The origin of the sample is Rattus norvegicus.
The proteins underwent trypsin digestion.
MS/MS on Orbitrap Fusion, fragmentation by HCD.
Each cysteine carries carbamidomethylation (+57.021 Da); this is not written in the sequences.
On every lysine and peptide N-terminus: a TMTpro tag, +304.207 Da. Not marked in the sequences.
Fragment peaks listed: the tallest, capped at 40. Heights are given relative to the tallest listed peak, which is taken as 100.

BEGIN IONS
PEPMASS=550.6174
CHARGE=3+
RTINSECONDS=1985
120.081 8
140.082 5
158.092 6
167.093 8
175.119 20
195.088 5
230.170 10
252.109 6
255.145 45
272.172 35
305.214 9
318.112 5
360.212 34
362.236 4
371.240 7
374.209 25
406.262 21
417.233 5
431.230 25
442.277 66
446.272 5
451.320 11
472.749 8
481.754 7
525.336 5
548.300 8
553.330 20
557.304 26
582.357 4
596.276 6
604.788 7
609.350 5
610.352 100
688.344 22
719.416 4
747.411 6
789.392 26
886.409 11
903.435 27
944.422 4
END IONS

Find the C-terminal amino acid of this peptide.
Arginine, R.

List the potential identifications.
TFGHNTMDAVPR [confident, 99%]

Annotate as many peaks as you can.
610.352 b3; 442.277 y4; 255.145 y2-NH3; 272.172 y2; 903.435 y8; 557.304 y5; 789.392 y7; 374.209 b4 2+; 431.230 b5 2+; 688.344 y6; 406.262 b1; 553.330 b2; 175.119 y1; 886.409 y8-NH3; 305.214 intact tag; 120.081 F immonium; 472.749 b6-H2O 2+; 167.093 int(GH-CO); 481.754 b6 2+; 604.788 b8 2+; 371.240 y3; 158.092 y1-NH3; 747.411 b4; 252.109 int(HN); 596.276 b8-NH3 2+; 195.088 int(GH); 525.336 a2; 318.112 int(MDA); 719.416 a4; 582.357 a3

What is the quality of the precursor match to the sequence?
m/z calculated: 550.6178. Resulting error: -0.8 ppm.

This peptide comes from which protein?
Solute carrier family 12 member 2 (Slc12a2, E9PTX9), residues 203 to 214; number of other genes with the same peptide: 1.

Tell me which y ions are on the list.
y1, y2, y3, y4, y5, y6, y7 and y8.